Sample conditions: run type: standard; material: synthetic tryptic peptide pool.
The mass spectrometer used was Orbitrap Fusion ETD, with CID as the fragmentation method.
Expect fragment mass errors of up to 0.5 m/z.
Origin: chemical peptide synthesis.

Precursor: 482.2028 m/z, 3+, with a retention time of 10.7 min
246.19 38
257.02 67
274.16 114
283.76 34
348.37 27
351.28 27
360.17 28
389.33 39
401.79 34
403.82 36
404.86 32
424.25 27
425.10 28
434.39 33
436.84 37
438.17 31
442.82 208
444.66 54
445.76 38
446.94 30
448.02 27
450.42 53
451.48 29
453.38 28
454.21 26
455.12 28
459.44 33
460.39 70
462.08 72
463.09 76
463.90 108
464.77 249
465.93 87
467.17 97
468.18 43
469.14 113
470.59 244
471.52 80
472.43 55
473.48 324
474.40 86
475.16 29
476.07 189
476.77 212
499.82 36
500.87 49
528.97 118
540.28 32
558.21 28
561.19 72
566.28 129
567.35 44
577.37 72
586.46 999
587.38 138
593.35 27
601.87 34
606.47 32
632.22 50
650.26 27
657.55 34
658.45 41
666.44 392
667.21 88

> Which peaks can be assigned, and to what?
y4 469.14, y5 +P 566.28, y8++ +ASC[+57.0215] 442.82, y10++ +GD 528.97, y11++ +D 586.46, y12++ +C[+57.0215] 666.44, b2 +LC[+57.0215] 274.16, b5 +DGD 561.19, b6 +A 632.22, y5 iso1 567.35

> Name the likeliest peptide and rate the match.
LC[+57.0215]DGDASC[+57.0215]PQGHK
Certainty: very strong, 99%

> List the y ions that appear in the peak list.
y4, y5, y8, y10, y11 and y12.